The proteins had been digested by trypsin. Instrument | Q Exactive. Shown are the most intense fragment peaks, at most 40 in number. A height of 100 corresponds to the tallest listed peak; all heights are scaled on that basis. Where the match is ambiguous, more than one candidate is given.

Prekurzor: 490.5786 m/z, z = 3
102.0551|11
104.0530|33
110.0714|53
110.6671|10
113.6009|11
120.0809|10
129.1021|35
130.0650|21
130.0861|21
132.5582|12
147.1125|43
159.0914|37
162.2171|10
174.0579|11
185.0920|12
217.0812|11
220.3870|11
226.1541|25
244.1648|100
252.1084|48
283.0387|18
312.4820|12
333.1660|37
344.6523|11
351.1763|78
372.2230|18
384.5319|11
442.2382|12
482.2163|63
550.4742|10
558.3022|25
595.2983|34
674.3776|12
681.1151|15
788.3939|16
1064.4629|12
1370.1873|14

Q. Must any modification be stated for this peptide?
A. None to report.

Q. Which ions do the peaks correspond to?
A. {"147.1125": "y1", "244.1648": "y2", "372.2230": "y4", "558.3022": "y5", "788.3939": "y7", "252.1084": "b2", "351.1763": "b3", "482.2163": "b4", "595.2983": "b5", "129.1021": "y1-H2O", "130.0861": "y1-NH3", "226.1541": "y2-H2O", "333.1660": "b3-H2O", "102.0551": "E immonium", "104.0530": "M immonium", "110.0714": "H immonium", "159.0914": "W immonium"}

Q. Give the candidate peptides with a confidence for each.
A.
1. HNVMISTEWGAPK: confident, 99%

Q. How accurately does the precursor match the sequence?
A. The error is +0.5 ppm, given a calculated m/z of 490.5784.

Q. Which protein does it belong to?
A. Methanethiol oxidase (SELENBP1, A0A671U4Y0), residues 196 to 208.

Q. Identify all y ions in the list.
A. y1, y2, y4, y5 and y7.

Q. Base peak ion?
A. The ion y2 gives the peak at m/z 244.1648; it corresponds to the last 2 residues (PK), charge 1+.